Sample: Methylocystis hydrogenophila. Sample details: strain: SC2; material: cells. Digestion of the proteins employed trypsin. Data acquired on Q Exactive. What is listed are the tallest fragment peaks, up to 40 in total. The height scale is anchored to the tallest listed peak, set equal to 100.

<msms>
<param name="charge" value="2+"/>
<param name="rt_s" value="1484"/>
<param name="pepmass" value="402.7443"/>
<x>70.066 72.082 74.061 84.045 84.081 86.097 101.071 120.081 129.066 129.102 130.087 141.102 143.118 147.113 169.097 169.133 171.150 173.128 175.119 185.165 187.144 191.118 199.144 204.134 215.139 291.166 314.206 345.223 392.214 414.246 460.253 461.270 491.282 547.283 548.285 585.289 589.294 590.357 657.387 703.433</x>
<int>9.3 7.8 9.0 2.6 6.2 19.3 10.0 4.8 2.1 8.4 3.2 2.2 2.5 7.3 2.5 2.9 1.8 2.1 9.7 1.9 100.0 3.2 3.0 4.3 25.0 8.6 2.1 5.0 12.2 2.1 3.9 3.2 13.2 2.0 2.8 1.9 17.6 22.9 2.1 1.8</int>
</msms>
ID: TLVVTSGK
Probability: 99%
PTMs: none; Chemical formula: C35H65N9O12; Calculated monoisotopic mass: 803.4753 Da; Matched intensity: 73%; Source protein: Septum site-determining protein MinD (minD, A0A3G8M882); Residues whose order the peaks leave open: none
Assignments: immonium V 72.08, a1 74.06, immonium K-NH3 84.08, immonium L/I 86.10, y1-H2O 129.10, y1-NH3 130.09, y1 147.11, VV-CO internal 171.15, a2 187.14, VV internal 199.14, y2 204.13, b2 215.14, y3 291.17, b3 314.21, y4 392.21, y5 491.28, y6 590.36, y7 703.43